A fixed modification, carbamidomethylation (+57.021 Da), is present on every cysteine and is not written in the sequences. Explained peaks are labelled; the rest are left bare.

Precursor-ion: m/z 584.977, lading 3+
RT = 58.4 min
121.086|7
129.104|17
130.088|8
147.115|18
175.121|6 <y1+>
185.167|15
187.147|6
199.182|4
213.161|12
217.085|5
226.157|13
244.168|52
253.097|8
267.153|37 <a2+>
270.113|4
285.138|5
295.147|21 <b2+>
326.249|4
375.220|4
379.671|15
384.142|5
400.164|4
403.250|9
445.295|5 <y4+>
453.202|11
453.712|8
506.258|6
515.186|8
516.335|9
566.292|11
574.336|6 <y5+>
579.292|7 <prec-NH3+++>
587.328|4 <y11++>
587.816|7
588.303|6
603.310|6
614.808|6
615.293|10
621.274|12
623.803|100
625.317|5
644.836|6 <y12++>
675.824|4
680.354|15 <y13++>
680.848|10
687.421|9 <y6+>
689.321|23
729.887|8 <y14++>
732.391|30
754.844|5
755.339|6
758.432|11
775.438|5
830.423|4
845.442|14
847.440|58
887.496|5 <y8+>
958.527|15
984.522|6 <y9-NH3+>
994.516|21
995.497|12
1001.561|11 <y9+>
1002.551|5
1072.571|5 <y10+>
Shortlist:
- FFVADTANEALEAAKR (prob. 99%)
PTMs: none
Molecular formula: C78H121N21O25
Theoretical neutral mass: 1751.8842 Da
Explained intensity: 19%
Bonds covered: 11 of 15
From protein: Succinate--CoA ligase [GDP-forming] subunit beta, mitochondrial (SUCLG2, Q96I99)
Protein's organism: Homo sapiens
Precursor neutral mass: 1751.909 Da
Residues whose order the peaks leave open: E9-A10, A13-K15

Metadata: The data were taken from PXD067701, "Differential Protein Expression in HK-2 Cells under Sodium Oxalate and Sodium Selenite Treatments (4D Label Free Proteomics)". The sample analysed here came from Homo sapiens. Sample conditions: strain: HK-2; material: cells. Enzyme used for proteolysis: trypsin. Fragment spectra were generated by HCD and measured on Q Exactive.